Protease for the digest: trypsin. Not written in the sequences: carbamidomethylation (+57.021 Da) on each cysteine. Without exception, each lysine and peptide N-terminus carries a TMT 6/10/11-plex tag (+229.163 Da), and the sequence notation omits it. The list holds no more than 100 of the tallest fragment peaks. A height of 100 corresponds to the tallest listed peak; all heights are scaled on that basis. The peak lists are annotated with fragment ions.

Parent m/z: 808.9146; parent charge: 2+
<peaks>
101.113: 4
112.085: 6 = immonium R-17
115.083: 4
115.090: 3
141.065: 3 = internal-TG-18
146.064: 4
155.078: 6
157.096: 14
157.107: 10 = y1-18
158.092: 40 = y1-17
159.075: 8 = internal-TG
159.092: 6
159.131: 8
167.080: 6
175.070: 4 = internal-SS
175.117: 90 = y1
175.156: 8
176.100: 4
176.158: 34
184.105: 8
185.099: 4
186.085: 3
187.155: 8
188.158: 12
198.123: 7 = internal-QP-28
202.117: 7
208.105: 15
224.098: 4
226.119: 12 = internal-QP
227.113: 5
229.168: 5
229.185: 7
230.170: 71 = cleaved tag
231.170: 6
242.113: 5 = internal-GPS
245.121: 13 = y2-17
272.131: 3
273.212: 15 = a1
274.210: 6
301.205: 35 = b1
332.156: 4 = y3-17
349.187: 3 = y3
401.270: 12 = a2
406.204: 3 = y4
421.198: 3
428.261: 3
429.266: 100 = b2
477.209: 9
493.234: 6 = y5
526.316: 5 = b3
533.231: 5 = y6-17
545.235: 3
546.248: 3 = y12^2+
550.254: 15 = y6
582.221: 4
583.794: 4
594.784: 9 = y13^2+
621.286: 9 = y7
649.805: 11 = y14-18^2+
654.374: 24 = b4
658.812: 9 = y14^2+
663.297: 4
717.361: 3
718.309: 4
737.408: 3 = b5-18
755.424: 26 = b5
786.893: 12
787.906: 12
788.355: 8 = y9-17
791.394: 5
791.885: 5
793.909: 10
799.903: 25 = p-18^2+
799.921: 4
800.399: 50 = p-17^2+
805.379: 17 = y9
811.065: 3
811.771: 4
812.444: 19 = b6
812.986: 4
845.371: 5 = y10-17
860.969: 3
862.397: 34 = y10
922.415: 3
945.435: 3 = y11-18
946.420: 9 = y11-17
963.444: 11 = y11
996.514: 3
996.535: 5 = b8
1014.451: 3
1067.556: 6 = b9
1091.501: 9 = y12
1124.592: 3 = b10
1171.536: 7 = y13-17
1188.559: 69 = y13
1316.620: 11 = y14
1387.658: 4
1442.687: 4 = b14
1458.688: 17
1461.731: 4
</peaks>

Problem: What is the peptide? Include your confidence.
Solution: AQPQTGPSAGSGSSR
How sure: confident
Runners-up: none